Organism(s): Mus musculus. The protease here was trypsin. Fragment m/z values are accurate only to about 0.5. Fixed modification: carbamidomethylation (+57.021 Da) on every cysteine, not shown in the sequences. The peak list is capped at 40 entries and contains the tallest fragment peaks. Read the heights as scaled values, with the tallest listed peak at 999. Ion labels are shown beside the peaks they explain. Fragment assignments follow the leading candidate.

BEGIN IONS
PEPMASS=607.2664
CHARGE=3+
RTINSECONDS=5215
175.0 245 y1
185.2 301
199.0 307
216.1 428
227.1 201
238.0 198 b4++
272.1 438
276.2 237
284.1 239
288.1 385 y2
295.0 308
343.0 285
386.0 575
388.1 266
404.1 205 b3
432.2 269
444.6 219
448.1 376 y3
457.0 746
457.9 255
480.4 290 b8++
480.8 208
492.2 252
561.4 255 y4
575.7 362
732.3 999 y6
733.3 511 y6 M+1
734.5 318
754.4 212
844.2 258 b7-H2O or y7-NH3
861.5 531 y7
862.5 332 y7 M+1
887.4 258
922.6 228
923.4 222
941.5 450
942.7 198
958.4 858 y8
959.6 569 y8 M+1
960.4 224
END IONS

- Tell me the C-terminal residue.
  That is arginine (R).

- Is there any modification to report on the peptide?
  No, there is none to report.

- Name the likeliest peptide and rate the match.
    ECNACLNPEGNLCIR | very high, 99%

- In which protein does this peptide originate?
  All-trans-retinol dehydrogenase [NAD(+)] ADH7 (Adh7, Q64437), residues 100 to 114 (shared; other genes: 2).

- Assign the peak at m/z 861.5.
  Ion: y7. m/z: 861.5. Corresponds to the last 7 residues (EGNLCIR), charge 1+.

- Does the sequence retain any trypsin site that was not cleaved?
  None present.